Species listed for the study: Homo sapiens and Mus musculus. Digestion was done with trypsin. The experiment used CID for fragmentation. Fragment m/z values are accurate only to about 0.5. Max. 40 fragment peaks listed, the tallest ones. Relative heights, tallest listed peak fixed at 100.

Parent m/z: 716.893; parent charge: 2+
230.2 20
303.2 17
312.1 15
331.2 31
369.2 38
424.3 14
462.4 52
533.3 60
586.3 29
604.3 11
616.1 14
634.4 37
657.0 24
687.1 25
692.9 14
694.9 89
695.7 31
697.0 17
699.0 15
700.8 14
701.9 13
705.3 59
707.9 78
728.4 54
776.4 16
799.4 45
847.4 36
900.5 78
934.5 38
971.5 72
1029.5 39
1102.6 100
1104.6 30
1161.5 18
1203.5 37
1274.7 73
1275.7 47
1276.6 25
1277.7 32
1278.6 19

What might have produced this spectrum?
[TMT6plex]-TMATAAASIGGPR (0.99)

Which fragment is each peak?
y(6)+ 586.3
y(8)+ 728.4
y(9)+ 799.4
y(10)+ 900.5
y(11)+ 971.5
y(12)+ 1102.6
b(1)+ 331.2
b(2)+ 462.4
b(3)+ 533.3
b(4)+ 634.4
b(5)+ 705.3
b(6)+ 776.4
b(7)+ 847.4
b(8)+ 934.5
b(10)+ 1104.6
b(11)+ 1161.5
y(3)-NH3+ 312.1
a(1)+ 303.2
parent-H2O++ 707.9